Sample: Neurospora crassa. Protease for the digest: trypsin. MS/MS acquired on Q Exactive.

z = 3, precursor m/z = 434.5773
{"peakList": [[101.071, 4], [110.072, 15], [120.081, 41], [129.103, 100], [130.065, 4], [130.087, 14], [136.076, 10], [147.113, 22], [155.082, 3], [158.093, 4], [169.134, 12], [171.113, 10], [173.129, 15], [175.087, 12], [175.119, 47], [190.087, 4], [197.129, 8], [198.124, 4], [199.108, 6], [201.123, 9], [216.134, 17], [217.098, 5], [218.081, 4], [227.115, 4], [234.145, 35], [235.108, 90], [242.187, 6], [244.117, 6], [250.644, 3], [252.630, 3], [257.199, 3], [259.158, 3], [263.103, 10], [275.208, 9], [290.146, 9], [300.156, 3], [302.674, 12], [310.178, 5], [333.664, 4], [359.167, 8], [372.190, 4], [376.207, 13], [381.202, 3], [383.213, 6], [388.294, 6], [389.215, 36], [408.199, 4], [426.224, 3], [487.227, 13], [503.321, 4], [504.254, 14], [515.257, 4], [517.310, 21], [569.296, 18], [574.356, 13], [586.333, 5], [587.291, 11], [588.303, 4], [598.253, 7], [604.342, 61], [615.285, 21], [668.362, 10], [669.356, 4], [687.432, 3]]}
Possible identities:
1) SRDQQIADLKK (0.99)
Modified residues: none; Molecular formula: C54H96N18O19; Monoisotopic mass: 1300.7099 Da; Explained intensity: 29%; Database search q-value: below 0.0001; From protein: glycerol-3-phosphate dehydrogenase (NCU05454, F5HHQ6); Protein positions: 62-72
Fragment ions:
101.071  immonium Q
129.103  y1-H2O
130.087  y1-NH3
147.113  y1
227.115  b2-NH3
244.117  b4(2+)
257.199  y2-H2O
275.208  y2
300.156  int IAD
359.167  b3
388.294  y3
487.227  b4
503.321  y4
574.356  y5
587.291  a5
598.253  b5-NH3
615.285  b5